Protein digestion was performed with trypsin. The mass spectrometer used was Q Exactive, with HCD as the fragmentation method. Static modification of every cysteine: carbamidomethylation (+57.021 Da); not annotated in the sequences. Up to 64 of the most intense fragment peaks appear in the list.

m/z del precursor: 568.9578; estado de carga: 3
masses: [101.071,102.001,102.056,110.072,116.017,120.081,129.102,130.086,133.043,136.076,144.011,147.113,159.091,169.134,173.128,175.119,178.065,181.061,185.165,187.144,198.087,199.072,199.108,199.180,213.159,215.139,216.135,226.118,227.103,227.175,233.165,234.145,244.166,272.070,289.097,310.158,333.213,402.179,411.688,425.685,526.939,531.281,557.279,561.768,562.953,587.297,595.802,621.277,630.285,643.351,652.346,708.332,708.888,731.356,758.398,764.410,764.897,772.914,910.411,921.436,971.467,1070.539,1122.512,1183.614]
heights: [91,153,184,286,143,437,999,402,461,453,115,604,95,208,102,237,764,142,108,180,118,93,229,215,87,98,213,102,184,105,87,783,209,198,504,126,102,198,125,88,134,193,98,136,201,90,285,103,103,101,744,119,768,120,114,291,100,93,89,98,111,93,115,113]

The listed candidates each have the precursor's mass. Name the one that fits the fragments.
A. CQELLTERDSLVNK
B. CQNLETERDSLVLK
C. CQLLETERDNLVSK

Candidate C. b and y ions matched: 5 for A, 4 for B and 11 for C.

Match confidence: 0.99
Ions assigned:
129.102: y1-H2O
234.145: y2
708.888: y12++
652.346: y11++
147.113: y1
289.097: b2
133.043: a1
130.086: y1-NH3
764.410: y13-NH3++
595.802: y10++
199.180: int(LL-CO)
216.135: y2-H2O
562.953: precursor-H2O+++
272.070: b2-NH3
402.179: b3
531.281: y9++
102.056: Imm-E
185.165: int(LV-CO)
227.175: int(LL)
621.277: b10-H2O++
630.285: b10++
333.213: y3
215.139: y4-NH3++
772.914: y13++
101.071: Imm-Q
587.297: y10-NH3++
213.159: int(LV)